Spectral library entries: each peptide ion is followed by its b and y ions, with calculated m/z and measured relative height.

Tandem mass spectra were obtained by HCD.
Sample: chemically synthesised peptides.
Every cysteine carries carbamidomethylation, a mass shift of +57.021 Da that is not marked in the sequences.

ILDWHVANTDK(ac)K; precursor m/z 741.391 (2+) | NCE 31
BEGIN PEAKS
317.218,100 "y2"
718.373,95 "y6"
817.441,86 "y7"
954.500,77 "y8"
628.307,44 "y10 2+"
342.202,38 "b3"
665.341,38 "b5"
764.409,33 "b6"
1255.607,30 "y10"
684.849,29 "y11 2+"
570.793,26 "y9 2+"
477.754,25 "y8 2+"
647.336,24 "y5"
835.446,19 "b7"
1140.580,13 "y9"
1165.564,13 "b10"
147.113,12 "y1"
227.175,9 "b2"
432.245,6 "y3"
END PEAKS

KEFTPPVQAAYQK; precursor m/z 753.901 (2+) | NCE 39
BEGIN PEAKS
1001.541,100 "y9"
258.145,68 "b2"
438.235,25 "y3"
580.309,25 "y5"
904.489,25 "y8"
509.272,23 "y4"
147.113,21 "y1"
275.171,19 "y2"
405.213,19 "b3"
506.261,19 "b4"
501.274,17 "y9 2+"
708.367,16 "y6"
603.314,9 "b5"
799.435,9 "b7"
1102.589,9 "y10"
807.436,7 "y7"
350.687,5 "b6 2+"
464.250,5 "b8 2+"
499.769,5 "b9 2+"
1069.568,5 "b10"
1249.658,5 "y11"
452.748,4 "y8 2+"
927.493,4 "b8"
400.221,3 "b7 2+"
998.531,3 "b9"
1232.631,1 "b11"
END PEAKS

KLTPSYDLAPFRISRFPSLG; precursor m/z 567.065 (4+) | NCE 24
BEGIN PEAKS
638.862,100 "y11 2+"
674.380,35 "y12 2+"
805.409,19 "b7"
730.922,17 "y13 2+"
788.436,16 "y14 2+"
426.244,11 "y11 3+"
343.234,9 "b3"
527.319,9 "b5"
918.493,9 "b8"
459.750,5 "b8 2+"
495.269,5 "b9 2+"
693.046,5 "b18 3+"
580.314,3 "y15 3+"
690.382,3 "b6"
730.741,3 "b19 3+"
242.186,2 "b2"
403.208,2 "b7 2+"
449.923,2 "y12 3+"
641.676,2 "y17 3+"
869.967,2 "y15 2+"
989.530,2 "b9"
189.123,1 "y2"
END PEAKS

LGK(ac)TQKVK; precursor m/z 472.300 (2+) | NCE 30
BEGIN PEAKS
415.758,100 "y7 2+"
830.509,63 "y7"
147.113,59 "y1"
603.382,58 "y5"
387.248,47 "y6 2+"
341.218,44 "b3"
797.488,35 "b7"
246.181,21 "y2"
773.488,19 "y6"
171.113,17 "b2"
698.420,16 "b6"
374.276,13 "y3"
502.335,12 "y4"
442.266,11 "b4"
570.325,9 "b5"
END PEAKS

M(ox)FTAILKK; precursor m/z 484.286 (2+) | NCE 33
BEGIN PEAKS
673.461,100 "y6"
147.113,78 "y1"
275.208,68 "y2"
295.111,52 "b2"
572.413,46 "y5"
388.292,45 "y3"
820.529,31 "y7"
501.376,22 "y4"
396.159,15 "b3"
467.196,11 "b4"
580.280,8 "b5"
410.768,4 "y7 2+"
337.234,3 "y6 2+"
END PEAKS